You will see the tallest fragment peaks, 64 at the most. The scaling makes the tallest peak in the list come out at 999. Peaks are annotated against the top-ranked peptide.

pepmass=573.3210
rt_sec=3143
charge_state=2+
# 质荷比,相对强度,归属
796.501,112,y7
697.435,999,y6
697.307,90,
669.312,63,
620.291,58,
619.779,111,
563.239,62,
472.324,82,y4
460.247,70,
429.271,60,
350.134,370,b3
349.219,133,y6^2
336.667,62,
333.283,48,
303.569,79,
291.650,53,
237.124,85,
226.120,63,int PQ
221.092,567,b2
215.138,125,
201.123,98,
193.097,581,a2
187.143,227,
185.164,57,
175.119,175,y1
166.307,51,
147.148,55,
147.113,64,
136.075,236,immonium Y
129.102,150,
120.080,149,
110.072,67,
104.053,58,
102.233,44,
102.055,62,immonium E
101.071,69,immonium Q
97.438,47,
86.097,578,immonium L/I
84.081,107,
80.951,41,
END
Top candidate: GYEVPQIALR 0.98
Formula: C52H84N14O15
Calculated monoisotopic mass: 1144.6241 Da
Mass error: +3.0 ppm
Intensity explained: 65%
Protein: Calcium binding protein 39 like (CAB39L, F1MMV6)
Species: Bos taurus
Order taken from the database: G1-Y2, P5-Q6, I7-L9

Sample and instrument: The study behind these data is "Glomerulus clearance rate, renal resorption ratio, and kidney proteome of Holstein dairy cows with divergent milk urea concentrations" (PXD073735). Sample species: Bos taurus. Recorded for this sample: strain: German Holstein; material: kidney cortex and medulla; medium: total mixed ration, 15% crude protein. The proteins were cleaved with trypsin. Tandem mass spectra were obtained on Q Exactive HF.